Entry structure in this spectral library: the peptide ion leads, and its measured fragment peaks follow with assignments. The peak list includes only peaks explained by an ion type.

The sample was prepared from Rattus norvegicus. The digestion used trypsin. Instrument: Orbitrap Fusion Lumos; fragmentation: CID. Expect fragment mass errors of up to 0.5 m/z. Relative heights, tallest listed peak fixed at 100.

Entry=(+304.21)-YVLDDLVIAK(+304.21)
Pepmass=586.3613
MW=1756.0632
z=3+
318.3 ... 4 [y3^2+], 367.8 ... 2 [y4^2+], 451.3 ... 55 [y1]
452.3 ... 9 [y1 iso1], 504.3 ... 3 [y2-18], 512.2 ... 22 [b6^2+]
522.4 ... 46 [y2], 523.4 ... 8 [y2 iso1], 550.3 ... 10 [b2-17]
562.0 ... 96 [b7^2+], 617.5 ... 5 [y3-18], 618.6 ... 85 [b8^2+]
635.4 ... 31 [y3], 654.1 ... 100 [b9^2+], 734.5 ... 3 [y4]
910.5 ... 4 [b5], 911.4 ... 1 [b5 iso1], 1023.6 ... 6 [b6]
1024.6 ... 2 [b6 iso1], 1122.6 ... 4 [b7], 1123.6 ... 3 [b7 iso1]
Confidence in the match: firm, 99%